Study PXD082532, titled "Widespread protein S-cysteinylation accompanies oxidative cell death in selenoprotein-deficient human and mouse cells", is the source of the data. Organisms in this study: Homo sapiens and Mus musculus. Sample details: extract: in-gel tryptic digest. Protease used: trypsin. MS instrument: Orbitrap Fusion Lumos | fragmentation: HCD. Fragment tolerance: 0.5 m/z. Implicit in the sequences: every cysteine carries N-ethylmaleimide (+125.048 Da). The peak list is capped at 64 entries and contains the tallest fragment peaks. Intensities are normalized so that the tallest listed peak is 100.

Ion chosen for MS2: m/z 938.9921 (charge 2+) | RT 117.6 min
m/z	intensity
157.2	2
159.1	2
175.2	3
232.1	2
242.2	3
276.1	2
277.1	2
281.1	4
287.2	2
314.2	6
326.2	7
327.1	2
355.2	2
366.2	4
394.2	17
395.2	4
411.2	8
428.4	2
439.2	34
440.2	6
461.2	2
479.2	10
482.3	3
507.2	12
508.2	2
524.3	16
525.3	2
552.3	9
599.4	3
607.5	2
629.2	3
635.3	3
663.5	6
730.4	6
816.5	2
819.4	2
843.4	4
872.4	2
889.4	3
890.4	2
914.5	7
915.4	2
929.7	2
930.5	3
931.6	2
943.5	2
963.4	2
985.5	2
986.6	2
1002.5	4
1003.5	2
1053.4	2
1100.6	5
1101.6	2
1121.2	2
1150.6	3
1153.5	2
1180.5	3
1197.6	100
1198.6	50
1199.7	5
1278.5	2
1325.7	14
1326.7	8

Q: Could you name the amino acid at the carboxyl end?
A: Arginine (R)

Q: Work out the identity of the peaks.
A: [(1197.6, "y10"), (1198.6, "y10 isotope"), (439.2, "b3"), (524.3, "a4"), (1325.7, "y11"), (552.3, "b4"), (1326.7, "y11 isotope"), (411.2, "a3"), (914.5, "y8"), (326.2, "b2"), (440.2, "b3 isotope"), (730.4, "y6"), (1100.6, "y9"), (395.2, "y3"), (843.4, "y7"), (599.4, "y10^2"), (482.3, "y4"), (175.2, "y1"), (629.2, "y5"), (915.4, "y8 isotope"), (159.1, "immonium W"), (1101.6, "y9 isotope"), (232.1, "y2"), (963.4, "b7"), (157.2, "y1-H2O")]

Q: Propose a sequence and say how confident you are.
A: CPLLKPWALTFSYGR
Probability: 0.99

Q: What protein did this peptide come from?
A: Fructose-bisphosphate aldolase A (ALDOA, P04075, Homo sapiens), residues 290 to 304 (shared; other genes: 3).

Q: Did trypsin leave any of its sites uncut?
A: No missed cleavages.